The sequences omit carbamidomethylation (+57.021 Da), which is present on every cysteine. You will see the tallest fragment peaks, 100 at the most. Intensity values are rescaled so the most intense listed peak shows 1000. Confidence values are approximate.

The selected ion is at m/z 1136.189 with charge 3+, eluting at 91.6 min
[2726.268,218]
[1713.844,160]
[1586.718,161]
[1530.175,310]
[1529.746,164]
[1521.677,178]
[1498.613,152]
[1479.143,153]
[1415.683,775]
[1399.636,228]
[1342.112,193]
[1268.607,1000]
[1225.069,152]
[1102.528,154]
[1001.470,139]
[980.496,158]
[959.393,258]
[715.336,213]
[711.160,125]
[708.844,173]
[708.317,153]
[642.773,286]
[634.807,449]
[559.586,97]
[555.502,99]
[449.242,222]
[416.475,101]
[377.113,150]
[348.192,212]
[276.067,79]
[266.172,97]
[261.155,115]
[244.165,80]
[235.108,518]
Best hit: AYITCDSFSSATESTAAN(+0.98)IFPVLEDHTSENK (0.25)
Identified fragments: y11 (1268.607); y12 (1415.683); b2 (235.108); y11++ (634.807); y28++ (1530.175); y8 (959.393); y26++ (1399.636); b4 (449.242); y6 (715.336); b3 (348.192); y25++ (1342.112); y28-NH3++ (1521.677); y29++ (1586.718); y20++ (1102.528); y23++ (1225.069); internal TCD (377.113); y2 (261.155); internal CD (276.067)

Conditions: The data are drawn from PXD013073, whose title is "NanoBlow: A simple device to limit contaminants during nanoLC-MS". This one is from Mus musculus. Sample details: material: brain tryptic digest; dose: 100 ng peptide injected. The protease used was trypsin. How were the spectra acquired? On Q Exactive, using HCD.